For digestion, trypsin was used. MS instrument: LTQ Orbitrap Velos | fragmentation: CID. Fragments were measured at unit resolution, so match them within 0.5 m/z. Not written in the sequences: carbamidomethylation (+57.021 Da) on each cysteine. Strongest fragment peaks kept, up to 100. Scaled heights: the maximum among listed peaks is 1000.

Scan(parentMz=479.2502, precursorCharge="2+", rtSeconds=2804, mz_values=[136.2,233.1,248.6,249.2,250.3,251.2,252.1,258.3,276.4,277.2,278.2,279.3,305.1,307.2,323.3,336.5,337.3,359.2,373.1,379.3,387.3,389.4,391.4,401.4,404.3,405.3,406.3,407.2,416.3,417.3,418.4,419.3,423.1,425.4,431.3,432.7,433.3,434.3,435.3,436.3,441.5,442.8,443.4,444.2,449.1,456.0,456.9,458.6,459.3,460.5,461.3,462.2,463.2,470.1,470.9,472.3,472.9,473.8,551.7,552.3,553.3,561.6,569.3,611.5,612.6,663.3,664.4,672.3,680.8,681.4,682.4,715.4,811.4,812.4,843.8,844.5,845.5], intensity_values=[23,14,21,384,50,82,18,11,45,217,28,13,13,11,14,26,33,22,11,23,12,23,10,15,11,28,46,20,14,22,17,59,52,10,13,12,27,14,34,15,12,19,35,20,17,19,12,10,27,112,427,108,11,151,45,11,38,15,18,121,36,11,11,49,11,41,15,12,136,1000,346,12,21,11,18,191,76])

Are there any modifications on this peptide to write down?
No modifications to list.

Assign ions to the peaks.
136.2 -> imm Y | 249.2 -> a2 | 277.2 -> b2 | 389.4 -> y3 | 406.3 -> b3 | 470.1 -> p-H2O++ | 552.3 -> y4 | 553.3 -> y4 M+1 | 681.4 -> y5 | 811.4 -> b6 | 812.4 -> b6 M+1 | 844.5 -> y6 | 845.5 -> y6 M+1

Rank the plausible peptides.
  LYEYIEK [confident, 99%]

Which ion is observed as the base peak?
What appears at m/z 681.4 is y5, namely the last 5 residues (EYIEK), charge 1+.

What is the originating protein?
Neutrophil activating protein A (NapA) (napA, O51633), residues 56 to 62.

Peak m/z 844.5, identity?
mz=844.5; ion=y6; description=the last 6 residues (YEYIEK), charge 1+